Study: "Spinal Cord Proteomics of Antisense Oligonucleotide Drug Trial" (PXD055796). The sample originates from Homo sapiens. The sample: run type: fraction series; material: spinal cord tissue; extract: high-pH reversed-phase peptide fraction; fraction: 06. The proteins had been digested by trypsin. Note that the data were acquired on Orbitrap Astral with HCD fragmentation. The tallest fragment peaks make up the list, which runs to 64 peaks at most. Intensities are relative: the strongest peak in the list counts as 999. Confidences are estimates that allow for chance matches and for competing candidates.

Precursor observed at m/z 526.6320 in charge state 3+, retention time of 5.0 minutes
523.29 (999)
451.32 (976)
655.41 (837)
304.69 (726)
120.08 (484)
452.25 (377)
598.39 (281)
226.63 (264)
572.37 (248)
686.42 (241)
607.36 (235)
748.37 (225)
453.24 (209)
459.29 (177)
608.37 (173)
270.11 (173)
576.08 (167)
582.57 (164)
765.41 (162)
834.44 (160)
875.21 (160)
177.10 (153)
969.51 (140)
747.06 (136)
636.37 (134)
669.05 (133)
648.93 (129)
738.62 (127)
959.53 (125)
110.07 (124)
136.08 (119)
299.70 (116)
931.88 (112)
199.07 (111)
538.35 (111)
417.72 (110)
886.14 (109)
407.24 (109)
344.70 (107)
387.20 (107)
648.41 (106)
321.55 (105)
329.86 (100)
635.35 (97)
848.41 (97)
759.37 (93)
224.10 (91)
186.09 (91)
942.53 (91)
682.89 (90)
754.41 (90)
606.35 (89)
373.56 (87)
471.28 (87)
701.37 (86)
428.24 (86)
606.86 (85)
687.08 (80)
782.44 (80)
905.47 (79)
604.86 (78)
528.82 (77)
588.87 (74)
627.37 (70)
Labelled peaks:
F immonium: 120.08
y2²⁺: 299.70
y5²⁺: 407.24
y1: 451.32
b1: 452.25
b2-CH4SO: 459.29
b2: 523.29
b3-CH4SO: 572.37
y2: 598.39
a3: 608.37
b3: 636.37
y3: 655.41
b4: 765.41
b5-H2O: 834.44
b6-H2O: 905.47
y6: 942.53
Possible identities: {"[TMTpro]-M[Oxidation]AIESAGFK[TMTpro]": "99%"}
Modified residues: a TMTpro tag on the N-terminus, oxidation on M1 and a TMTpro tag on K9
Error: -2.4 ppm
Matched intensity: 46%
Bonds covered: 7 of 8
Protein match: Calpain-1 catalytic subunit (CAPN1, P07384)
Location: 642-650
Residues whose order the peaks leave open: S5-A6